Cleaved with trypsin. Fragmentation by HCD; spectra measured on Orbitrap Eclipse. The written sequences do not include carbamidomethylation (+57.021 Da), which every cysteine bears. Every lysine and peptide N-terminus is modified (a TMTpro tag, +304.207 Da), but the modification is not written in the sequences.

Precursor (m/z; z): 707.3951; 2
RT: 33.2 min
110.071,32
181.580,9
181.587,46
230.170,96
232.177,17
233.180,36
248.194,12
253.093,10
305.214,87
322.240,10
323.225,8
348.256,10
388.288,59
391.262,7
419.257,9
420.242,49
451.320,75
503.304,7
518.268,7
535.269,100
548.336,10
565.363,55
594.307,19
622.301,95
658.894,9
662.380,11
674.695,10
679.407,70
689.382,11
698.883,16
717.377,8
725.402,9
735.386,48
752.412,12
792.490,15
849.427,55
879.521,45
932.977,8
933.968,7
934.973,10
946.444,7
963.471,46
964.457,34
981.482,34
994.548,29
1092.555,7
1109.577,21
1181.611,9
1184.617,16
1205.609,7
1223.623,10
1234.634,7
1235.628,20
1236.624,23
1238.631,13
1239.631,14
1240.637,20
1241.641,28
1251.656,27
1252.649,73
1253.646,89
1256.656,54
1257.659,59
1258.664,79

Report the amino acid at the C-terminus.
Lysine, written K.

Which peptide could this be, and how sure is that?
  DDSINNK [99%]

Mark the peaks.
y1 451.320, y2 565.363, y3 679.407, y4 792.490, y5 879.521, y6 994.548, b1 420.242, b2 535.269, b3 622.301, b4 735.386, b5 849.427, b6 963.471, y2-NH3 548.336, y3-NH3 662.380, b4-H2O 717.377, b6-NH3 946.444, a3 594.307, prec-NH3^2+ 698.883, whole tag 305.214

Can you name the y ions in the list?
y1, y2, y3, y4, y5 and y6.

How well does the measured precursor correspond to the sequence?
The calculated m/z comes out at 707.3951, for an error of 0.0 ppm.

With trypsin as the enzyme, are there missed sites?
No site was missed.

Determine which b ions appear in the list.
b1, b2, b3, b4, b5 and b6.